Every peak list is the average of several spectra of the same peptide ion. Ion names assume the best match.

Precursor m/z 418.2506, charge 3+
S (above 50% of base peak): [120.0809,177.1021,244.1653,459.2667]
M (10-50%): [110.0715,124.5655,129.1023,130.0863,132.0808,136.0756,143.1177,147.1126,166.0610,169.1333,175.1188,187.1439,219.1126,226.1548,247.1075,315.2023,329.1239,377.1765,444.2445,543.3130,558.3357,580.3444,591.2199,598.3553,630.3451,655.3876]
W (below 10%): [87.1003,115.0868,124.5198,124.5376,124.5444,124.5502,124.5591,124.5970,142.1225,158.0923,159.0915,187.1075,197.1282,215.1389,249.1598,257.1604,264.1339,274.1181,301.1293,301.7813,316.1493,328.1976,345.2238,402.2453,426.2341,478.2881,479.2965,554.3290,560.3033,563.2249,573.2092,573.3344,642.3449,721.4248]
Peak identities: y1 (175.1188), y3 (345.2238), y4 (402.2453), y5 (459.2667), y6 (558.3357), y7 (655.3876), y7++ (328.1976), b5++ (249.1598), b6 (598.3553), y1-NH3 (158.0923), b5-H2O (479.2965), b6-H2O (580.3444)
Proposed sequence: KGPLTTPVGGGIR - 0.99
Monoisotopic mass: 1251.7299 Da
Protein match: Isocitrate dehydrogenase [NADP] (icd, P08200)
Residues: 100-112
Protein's organism: Escherichia coli
Order taken from the database: K1-T5, G11-I12

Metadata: The material is from Escherichia coli. Fragmentation mode: HCD.